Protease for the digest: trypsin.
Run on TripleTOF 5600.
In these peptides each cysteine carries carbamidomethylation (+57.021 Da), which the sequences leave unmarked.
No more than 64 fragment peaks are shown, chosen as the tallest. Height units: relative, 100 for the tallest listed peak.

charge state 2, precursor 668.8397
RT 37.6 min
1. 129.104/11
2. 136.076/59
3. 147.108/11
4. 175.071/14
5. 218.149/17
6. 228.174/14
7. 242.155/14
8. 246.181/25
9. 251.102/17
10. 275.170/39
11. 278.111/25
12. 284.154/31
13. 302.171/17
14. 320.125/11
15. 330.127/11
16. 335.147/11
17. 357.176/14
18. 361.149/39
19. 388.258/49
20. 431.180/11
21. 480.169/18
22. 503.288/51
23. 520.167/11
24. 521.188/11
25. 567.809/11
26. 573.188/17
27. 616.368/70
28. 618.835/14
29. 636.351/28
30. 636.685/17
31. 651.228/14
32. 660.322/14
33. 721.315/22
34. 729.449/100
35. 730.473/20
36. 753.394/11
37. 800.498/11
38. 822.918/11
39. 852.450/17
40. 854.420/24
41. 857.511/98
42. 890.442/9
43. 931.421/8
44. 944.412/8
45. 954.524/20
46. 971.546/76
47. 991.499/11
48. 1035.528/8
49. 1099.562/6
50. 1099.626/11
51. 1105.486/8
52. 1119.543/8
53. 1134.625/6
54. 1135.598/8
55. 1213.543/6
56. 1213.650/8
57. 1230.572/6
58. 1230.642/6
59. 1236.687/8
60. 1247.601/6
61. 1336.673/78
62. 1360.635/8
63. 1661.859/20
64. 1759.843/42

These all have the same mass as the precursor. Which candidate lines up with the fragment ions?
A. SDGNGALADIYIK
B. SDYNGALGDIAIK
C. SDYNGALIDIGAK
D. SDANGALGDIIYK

Candidate C. Matched b and y ions by option: 2 for A, 9 for B, 14 for C and 2 for D.

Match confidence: near certain, 99%
Peaks accounted for:
136.08: immonium Y
175.07: a2
218.15: y2
275.17: y3
357.18: int(DIGA)
388.26: y4
480.17: b4
503.29: y5
520.17: b5-NH3
567.81: y11++
616.37: y6
660.32: precursor-NH3++
721.32: b7
729.45: y7
800.50: y8
857.51: y9
931.42: b9-H2O
954.52: y10-NH3
971.55: y10
1119.54: b11
1134.63: y11
1336.67: precursor